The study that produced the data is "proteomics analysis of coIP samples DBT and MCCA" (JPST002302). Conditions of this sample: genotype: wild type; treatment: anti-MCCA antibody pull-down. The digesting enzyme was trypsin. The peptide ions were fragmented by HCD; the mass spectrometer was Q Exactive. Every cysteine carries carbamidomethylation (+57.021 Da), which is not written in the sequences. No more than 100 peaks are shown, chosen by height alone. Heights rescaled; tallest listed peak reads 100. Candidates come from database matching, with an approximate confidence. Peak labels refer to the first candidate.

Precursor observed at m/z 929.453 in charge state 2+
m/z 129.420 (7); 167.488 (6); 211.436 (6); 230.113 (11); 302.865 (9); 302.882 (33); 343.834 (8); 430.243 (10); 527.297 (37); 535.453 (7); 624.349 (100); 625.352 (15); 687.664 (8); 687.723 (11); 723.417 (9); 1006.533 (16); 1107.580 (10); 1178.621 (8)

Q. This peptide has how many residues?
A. 17 residues.

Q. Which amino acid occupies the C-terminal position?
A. The residue is lysine (K).

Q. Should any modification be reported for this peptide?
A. Yes, list oxidation on M6.

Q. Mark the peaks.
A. 430.243 y3, 527.297 y4, 624.349 y5, 723.417 y6, 1006.533 y9, 1107.580 y10, 1178.621 y11, 230.113 b2, 625.352 y5 isotope

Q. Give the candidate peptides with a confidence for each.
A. TQTTTM[+15.9949]ATGPEVPPPWK (confident, 99%)

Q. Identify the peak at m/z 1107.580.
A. The peak at m/z 1107.580 is y10: the last 10 residues (TGPEVPPPWK), charge 1+.

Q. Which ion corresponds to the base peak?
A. The peak at m/z 624.349 comes from y5, that is, the last 5 residues (PPPWK), charge 1+.